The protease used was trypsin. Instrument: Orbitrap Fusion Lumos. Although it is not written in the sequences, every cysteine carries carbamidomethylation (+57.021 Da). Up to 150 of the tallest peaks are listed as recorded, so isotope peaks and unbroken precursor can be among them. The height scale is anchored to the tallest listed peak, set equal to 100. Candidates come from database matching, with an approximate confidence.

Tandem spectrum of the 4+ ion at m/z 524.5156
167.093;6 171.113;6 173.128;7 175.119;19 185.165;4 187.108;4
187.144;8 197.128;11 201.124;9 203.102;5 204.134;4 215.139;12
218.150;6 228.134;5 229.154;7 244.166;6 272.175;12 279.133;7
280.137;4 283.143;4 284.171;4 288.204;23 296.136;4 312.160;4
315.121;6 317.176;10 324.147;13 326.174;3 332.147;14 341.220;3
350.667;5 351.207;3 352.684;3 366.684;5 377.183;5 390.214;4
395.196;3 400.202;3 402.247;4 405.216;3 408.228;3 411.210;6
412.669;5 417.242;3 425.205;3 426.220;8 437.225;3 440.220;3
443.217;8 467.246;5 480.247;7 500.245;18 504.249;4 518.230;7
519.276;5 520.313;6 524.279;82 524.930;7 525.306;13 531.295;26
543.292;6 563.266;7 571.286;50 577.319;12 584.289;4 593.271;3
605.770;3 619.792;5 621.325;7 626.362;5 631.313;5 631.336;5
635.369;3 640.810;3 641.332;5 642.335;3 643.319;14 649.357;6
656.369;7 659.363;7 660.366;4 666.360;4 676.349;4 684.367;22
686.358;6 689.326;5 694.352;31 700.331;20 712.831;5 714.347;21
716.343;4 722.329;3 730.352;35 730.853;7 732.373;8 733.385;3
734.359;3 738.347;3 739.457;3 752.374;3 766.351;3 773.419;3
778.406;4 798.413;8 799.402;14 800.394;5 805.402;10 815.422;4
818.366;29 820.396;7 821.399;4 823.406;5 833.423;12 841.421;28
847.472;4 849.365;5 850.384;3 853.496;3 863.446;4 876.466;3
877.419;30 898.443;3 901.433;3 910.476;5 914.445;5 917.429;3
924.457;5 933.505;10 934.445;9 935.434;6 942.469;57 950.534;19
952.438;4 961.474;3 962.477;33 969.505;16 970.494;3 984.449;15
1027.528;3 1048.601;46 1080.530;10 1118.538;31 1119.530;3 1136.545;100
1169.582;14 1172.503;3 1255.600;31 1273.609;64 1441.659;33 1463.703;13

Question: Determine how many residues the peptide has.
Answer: 19 residues.

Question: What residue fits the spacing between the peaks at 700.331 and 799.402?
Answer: The gap amounts to 99.071; the matching residue is valine (V) at residue mass 99.068.

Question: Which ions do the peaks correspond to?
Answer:
218.15 → y2 +AK
563.27 → y5 +DTE
700.33 → y6 +H
350.67 → y6++
799.40 → y7 +V
400.20 → y7++
969.51 → y9 +GI
1169.58 → y11 +AE
500.25 → b4
571.29 → b5 +A
684.37 → b6 +I
798.41 → b7 +N
201.12 → y2-NH3
1080.53 → y10-H2O
640.81 → y12-NH3++
666.36 → b6-H2O
543.29 → a5
656.37 → a6

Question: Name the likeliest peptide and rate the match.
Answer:
#1 DRVEAINQAEGIVHDTEAK | confident

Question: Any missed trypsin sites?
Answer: n = 1; after R2.

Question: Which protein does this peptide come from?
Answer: Uncharacterized protein (g.26038, A0A1B6FKN3, Cuerna arida), residues 124 to 142 (not unique: other genes encoding it, 1).

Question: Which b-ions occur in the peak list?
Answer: b4, b5, b6 and b7.

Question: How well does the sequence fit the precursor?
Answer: Compared with the calculated m/z (524.5158), the error amounts to -0.4 ppm.